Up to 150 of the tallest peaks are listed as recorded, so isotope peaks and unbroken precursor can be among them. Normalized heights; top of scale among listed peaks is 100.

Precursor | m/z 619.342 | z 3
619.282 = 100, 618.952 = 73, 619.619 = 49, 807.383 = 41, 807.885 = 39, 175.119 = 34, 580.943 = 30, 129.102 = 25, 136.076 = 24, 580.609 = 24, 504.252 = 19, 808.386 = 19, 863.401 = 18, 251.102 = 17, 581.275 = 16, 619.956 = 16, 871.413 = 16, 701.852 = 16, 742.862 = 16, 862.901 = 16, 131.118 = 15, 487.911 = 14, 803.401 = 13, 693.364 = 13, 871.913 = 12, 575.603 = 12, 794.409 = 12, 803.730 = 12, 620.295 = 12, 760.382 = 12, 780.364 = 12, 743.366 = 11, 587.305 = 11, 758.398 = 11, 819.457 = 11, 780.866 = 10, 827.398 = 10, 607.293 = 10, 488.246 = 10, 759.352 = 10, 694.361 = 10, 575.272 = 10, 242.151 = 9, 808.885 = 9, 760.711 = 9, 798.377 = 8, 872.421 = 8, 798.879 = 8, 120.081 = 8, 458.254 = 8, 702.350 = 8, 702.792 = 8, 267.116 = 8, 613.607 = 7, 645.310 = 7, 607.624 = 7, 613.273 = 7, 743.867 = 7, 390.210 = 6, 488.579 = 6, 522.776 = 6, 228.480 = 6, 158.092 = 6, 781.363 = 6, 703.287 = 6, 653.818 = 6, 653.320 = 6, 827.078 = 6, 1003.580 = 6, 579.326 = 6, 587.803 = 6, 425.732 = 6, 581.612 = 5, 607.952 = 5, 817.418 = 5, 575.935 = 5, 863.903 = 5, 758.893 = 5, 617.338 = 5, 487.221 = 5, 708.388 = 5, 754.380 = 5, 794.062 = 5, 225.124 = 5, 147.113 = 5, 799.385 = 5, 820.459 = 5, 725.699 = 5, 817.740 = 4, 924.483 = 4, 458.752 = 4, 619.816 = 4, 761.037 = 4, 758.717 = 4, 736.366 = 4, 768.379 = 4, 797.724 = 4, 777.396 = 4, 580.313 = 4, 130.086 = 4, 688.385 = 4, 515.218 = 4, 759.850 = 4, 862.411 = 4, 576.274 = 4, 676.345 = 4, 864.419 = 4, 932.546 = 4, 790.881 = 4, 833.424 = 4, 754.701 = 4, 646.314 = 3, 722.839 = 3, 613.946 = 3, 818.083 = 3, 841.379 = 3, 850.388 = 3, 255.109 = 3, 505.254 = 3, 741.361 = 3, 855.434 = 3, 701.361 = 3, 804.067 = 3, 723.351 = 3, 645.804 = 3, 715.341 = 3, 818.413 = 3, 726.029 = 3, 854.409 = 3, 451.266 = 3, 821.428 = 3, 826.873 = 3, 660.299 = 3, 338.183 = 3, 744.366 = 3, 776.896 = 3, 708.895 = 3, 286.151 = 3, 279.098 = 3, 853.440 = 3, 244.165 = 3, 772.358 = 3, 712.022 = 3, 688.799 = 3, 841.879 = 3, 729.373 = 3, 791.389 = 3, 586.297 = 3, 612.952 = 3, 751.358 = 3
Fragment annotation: 129.10 y1-H2O, 130.09 y1-NH3, 147.11 y1, 458.25 y9-NH3^2+, 458.75 y9-NH3^2+ M+1, 708.39 y14^2+, 708.90 y14^2+ M+1, 736.37 b7-H2O, 754.38 b7, 819.46 y8, 820.46 y8 M+1, 853.44 b8, 924.48 b9, 932.55 y9, 1003.58 y10
Rank 1: KNPTPESVAIGELKGTSK
Assignment confidence: 0.90
Mods: none; Share of listed intensity explained: 7%; Bond coverage: 6 of 17; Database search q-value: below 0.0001; From protein: Rho GTPase-activating protein 19 (ARHGAP19, Q14CB8); Organism: Homo sapiens; Neutral mass: 1855.004 Da; Order not shown by the fragments: K1-T4, P5-S7, G11-S17

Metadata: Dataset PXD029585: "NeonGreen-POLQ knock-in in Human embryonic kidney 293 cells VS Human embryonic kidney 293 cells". The biological material was derived from Homo sapiens. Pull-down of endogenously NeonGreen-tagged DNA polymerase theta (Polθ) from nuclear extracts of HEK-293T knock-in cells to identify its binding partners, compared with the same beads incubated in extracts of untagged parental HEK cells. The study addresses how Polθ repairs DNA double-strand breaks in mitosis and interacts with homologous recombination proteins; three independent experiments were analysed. The sample: strain: HEK-293T; material: nuclear extract; extract: mNeonGreen-Trap immunoprecipitation. Proteolytic enzyme: trypsin. Which instrument and fragmentation? Orbitrap Exploris 480 and HCD.